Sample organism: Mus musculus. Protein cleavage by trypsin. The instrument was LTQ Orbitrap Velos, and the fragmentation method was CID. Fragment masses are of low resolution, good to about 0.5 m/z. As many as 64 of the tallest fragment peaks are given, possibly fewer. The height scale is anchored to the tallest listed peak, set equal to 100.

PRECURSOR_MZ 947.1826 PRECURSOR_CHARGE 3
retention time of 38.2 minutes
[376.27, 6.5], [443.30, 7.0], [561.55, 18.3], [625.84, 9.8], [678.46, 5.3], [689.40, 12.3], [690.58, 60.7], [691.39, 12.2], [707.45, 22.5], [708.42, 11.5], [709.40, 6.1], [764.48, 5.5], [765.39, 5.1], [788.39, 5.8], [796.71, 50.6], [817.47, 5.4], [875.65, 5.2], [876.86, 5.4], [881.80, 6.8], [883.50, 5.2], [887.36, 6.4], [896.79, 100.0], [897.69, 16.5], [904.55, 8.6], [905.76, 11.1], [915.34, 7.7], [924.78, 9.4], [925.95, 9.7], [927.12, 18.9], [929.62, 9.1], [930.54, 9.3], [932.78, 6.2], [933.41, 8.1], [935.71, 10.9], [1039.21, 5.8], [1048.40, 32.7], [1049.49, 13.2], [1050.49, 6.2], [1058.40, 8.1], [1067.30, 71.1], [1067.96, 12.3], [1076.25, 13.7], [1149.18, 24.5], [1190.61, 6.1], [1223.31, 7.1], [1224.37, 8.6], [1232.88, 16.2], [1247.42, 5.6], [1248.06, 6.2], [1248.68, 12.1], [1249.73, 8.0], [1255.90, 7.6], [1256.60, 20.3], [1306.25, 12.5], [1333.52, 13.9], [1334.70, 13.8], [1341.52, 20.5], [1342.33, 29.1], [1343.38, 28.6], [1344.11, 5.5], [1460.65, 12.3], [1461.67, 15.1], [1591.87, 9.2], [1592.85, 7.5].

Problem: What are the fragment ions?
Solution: 376.27 (y1), 764.48 (y5), 561.55 (y6 2+), 625.84 (y7 2+), 690.58 (y8 2+), 1591.87 (y10), 796.71 (y10 2+), 896.79 (y12 2+), 1067.30 (y15 2+), 1256.60 (y18 2+), 443.30 (b2), 707.45 (b4), 933.41 (b6), 1048.40 (b7), 1248.68 (b9), 1460.65 (b11), 1232.88 (b18 2+), 887.36 (y12-H2O 2+), 689.40 (b4-H2O), 915.34 (b6-H2O), 708.42 (b4 M+1), 1049.49 (b7 M+1), 1249.73 (b9 M+1), 1592.85 (y10 M+1)

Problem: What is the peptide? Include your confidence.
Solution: (tmt)-VNTYPEDSLPDEEK(tmt)SSTIK(tmt) (very strong, 99%)